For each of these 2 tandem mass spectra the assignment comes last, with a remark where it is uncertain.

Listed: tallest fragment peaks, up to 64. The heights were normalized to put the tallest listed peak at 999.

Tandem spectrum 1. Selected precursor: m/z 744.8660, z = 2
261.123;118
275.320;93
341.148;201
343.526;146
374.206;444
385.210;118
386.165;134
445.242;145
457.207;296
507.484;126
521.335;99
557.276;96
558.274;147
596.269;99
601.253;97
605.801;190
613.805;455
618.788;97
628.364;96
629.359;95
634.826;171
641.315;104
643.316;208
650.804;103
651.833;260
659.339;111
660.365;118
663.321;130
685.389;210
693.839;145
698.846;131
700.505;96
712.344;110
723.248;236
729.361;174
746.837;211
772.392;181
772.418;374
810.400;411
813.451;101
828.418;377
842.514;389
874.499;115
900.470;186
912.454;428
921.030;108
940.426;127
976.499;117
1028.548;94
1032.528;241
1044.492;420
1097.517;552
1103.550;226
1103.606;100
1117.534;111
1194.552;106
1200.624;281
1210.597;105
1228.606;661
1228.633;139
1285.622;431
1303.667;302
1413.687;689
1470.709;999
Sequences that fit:
- EAGGAAGSKVSEALGQG, probability 0.99
PTMs: none; Theoretical neutral mass: 1487.7216 Da; Organism: Homo sapiens
Peak identities:
mz,ion
261.12,y3
374.21,y4
386.17,b5
445.24,y5
457.21,b6
558.27,b13++
601.25,b8
605.80,b14-H2O++
643.32,b15++
698.85,b16-NH3++
729.36,b9
810.40,b10-H2O
828.42,b10
1032.53,y11
1044.49,b12
1097.52,b13-H2O
1103.55,y12
1200.62,a14
1210.60,b14-H2O
1228.61,b14
1285.62,b15
1413.69,b16

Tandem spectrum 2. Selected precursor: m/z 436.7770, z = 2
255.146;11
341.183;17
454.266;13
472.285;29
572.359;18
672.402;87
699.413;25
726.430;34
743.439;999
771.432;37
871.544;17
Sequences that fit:
- KAQILNGK picked at isotope +1, probability 0.50
Peak identities:
mz,ion
672.40,y6
743.44,y7

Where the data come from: Species of origin: Homo sapiens. Protein digestion was performed with trypsin. For these measurements the instrument was timsTOF Pro and fragmentation was done by CID.